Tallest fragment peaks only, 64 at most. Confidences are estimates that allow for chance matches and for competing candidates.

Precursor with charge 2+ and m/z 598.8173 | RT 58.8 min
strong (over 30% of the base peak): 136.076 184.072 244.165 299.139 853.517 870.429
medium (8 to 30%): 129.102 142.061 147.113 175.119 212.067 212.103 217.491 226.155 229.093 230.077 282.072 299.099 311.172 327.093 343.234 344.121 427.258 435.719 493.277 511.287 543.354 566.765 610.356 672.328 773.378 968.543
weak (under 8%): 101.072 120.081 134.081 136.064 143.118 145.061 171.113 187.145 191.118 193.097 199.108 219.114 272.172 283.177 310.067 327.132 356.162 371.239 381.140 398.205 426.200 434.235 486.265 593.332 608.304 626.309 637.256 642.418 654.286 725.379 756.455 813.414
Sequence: [+57.0215]-GNDPNVSLVPK
Match probability: 0.45
Peak labels: 129.102 = y1-H2O | 147.113 = y1 | 212.067 = b2-NH3 | 226.155 = y2-H2O | 229.093 = b2 | 244.165 = y2 | 311.172 = PNV internal | 327.093 = b3-NH3 | 327.132 = NDP internal | 343.234 = y3 | 344.121 = b3 | 398.205 = PNVS internal | 426.200 = DPNV internal | 427.258 = y8^2 | 511.287 = PNVSL internal | 543.354 = y5 | 610.356 = PNVSLV internal | 637.256 = b6-NH3 | 642.418 = y6 | 654.286 = b6 | 756.455 = y7 | 853.517 = y8 | 968.543 = y9

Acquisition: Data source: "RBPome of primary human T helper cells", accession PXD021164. This one is from Homo sapiens. Conditions of this sample: material: CD4+ T helper cells (TH0 culture); treatment: UV crosslinking; extract: oligo-dT RNA interactome capture eluate, RNase treated. Peptides were produced with trypsin as the protease. Instrument and fragmentation method: Q Exactive HF, HCD.